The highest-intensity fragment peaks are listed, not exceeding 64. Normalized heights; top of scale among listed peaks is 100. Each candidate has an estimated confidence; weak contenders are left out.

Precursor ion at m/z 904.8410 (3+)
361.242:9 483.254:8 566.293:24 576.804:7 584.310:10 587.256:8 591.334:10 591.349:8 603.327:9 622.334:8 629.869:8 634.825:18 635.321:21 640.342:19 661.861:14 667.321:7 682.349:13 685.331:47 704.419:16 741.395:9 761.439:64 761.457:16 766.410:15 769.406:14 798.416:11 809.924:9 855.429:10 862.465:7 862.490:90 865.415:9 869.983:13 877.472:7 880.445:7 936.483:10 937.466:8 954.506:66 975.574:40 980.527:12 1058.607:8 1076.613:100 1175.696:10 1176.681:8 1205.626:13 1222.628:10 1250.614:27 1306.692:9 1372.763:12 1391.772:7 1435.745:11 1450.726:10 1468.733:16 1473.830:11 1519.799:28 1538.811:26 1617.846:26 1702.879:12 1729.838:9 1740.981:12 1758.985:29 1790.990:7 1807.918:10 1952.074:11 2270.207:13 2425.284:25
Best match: VGIPSWTNVPTAVNTVTLTGLTELTK 0.90
Chemical formula: C122H202N30O39 | Precursor mass error: +9.8 ppm | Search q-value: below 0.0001 | Protein's organism: Chryseobacterium nematophagum | Measured neutral mass: 2711.501 Da
Explained peaks:
y(3) 361.242
y(5) 591.334
y(6) 704.419
y(7) 761.439
y(8) 862.490
y(9) 975.574
y(10) 1076.613
y(11) 1175.696
y(17) 1758.985
b(6) 640.342
b(7) 741.395
b(8) 855.429
b(9) 954.506
b(19) 1952.074
y(10)-H2O 1058.607
y(12)-H2O++ 629.869
y(13)-H2O 1372.763
y(17)-H2O 1740.981
y(23)-H2O 2425.284
b(6)-H2O 622.334
b(9)-H2O 936.483
b(9)-NH3 937.466
b(12)-H2O 1205.626
b(15)-H2O 1519.799
internal PTAVN 483.254
internal PSWTNV 685.331

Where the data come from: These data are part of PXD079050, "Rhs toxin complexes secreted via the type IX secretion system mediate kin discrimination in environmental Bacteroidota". The sample originates from Chryseobacterium nematophagum. Enzyme: trypsin. Recorded on timsTOF HT.